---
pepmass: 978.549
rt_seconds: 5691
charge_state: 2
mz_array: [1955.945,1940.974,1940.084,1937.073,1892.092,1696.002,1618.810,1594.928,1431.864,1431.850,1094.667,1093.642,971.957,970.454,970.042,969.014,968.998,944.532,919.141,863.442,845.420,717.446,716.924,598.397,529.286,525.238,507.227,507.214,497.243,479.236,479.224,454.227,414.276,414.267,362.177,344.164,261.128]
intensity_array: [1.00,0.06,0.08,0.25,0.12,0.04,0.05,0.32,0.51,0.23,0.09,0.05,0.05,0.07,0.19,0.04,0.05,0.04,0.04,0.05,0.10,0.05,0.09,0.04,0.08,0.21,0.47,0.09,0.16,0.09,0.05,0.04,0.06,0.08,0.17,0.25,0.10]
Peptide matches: {"M[Oxidation]LTYPQIDPVALAIGPLK": "good"}
PTMs: oxidation on M1; Elemental formula: C91H150N20O25S; Calculated monoisotopic mass: 1955.0802 Da; Backbone bonds with an ion: 6 of 17
Peaks accounted for: 261.13 [b2] | 344.16 [b3-H2O] | 362.18 [b3] | 414.27 [y4] | 497.24 [a4] | 507.23 [b4-H2O] | 525.24 [b4] | 598.40 [y6] | 845.42 [b7-H2O] | 863.44 [b7] | 970.04 [precursor-NH3^2] | 1093.64 [y11] | 1431.86 [y14] | 1594.93 [y15]

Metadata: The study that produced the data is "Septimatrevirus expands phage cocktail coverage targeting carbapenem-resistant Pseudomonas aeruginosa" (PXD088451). Septimatrevirus and Pbunavirus phages were isolated and characterized for host range against carbapenem-resistant Pseudomonas aeruginosa, cytotoxicity and cocktail stability. Proteomics was used to characterize a purified phage preparation (virion proteins); a single run is deposited. Protein cleavage by trypsin. The measurements were made on timsTOF HT.